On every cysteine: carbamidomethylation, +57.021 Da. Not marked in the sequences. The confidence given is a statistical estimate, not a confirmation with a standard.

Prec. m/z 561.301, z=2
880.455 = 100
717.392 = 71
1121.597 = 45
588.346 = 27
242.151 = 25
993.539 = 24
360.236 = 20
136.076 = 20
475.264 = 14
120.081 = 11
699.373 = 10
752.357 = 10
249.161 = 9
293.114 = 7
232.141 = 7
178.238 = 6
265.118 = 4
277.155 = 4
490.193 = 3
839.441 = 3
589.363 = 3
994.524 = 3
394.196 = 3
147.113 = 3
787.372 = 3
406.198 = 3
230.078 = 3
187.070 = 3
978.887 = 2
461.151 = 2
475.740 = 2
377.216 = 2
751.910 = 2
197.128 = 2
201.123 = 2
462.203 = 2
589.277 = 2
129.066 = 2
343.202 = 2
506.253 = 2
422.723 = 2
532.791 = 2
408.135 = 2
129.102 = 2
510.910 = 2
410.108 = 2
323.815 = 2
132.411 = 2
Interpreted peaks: b2 (129.066), y1-18 (129.102), immonium Y (136.076), y1 (147.113), b3 (242.151), int LY-28 (249.161), int YE-28 (265.118), int LY (277.155), int YE (293.114), y3 (360.236), int LYE (406.198), y4 (475.264), y9(2+) (532.791), y5 (588.346), y6-18 (699.373), y6 (717.392), y7 (880.455), y8 (993.539), precursor (1121.597)
Best hit: GALYELDGRK (high)
Formula: C49H80N14O16; Bonds covered: 8 of 9

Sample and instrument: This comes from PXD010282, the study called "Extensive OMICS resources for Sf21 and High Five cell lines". The study's record names Spodoptera frugiperda and Trichoplusia ni. Conditions of this sample: strain: High Five; material: cells; extract: tryptic peptides, high pH reversed-phase prefractionated; method: MaxQuant Andromeda peak list, HCD FTMS. Protease used: trypsin. Processing: isotope clusters collapsed and converted to charge 1; other peaks left as measured.